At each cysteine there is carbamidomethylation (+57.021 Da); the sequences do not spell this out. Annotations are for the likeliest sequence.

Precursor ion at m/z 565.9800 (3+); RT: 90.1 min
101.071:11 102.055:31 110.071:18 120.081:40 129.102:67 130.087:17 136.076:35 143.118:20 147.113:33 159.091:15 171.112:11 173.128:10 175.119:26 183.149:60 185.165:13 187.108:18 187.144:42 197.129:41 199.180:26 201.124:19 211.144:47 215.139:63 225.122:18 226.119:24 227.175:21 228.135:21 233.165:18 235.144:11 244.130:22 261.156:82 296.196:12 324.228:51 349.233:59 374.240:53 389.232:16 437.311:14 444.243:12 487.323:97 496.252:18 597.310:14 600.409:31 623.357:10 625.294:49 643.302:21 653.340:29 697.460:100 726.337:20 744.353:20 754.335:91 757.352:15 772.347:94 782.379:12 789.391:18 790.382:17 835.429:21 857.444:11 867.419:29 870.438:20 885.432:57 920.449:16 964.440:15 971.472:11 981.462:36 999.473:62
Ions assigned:
y1: 147.113
y2: 261.156
y3: 374.240
y4: 487.323
y5: 600.409
y6: 697.460
y6(2+): 349.233
b5: 643.302
b6: 772.347
b7: 885.432
b8: 999.473
y1-H2O: 129.102
y1-NH3: 130.087
y2-NH3: 244.130
b2-H2O: 225.122
b4-H2O: 496.252
b5-H2O: 625.294
b6-H2O: 754.335
b7-H2O: 867.419
b8-H2O: 981.462
b11-NH3(2+): 653.340
a1: 102.055
a2: 215.139
a6: 744.353
a8: 971.472
int. PI-CO: 183.149
int. IL-CO: 199.180
int. PI: 211.144
int. IL: 227.175
int. LN: 228.135
int. PIL: 324.228
int. PILL: 437.311
Likeliest peptide: ELDREELNPILLNK
ID confidence: secure
Next best: -
Formula: C74H126N20O25 | Calculated monoisotopic mass: 1694.9203 Da | Mass error: -1.3 ppm | Bond coverage: 9 of 13 | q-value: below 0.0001

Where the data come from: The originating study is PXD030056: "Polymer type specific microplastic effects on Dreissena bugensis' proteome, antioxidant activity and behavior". The biological material was derived from Dreissena rostriformis bugensis. Digestive gland lysed in urea/thiourea/CHAPS buffer, sonicated, reduced, alkylated and trypsin-digested in solution; nano-LC on PepMap C18 (50 cm) with 170 min gradient; Q Exactive HF-X data-dependent acquisition, top 15. The digest was prepared with trypsin. The instrument was Q Exactive HF-X.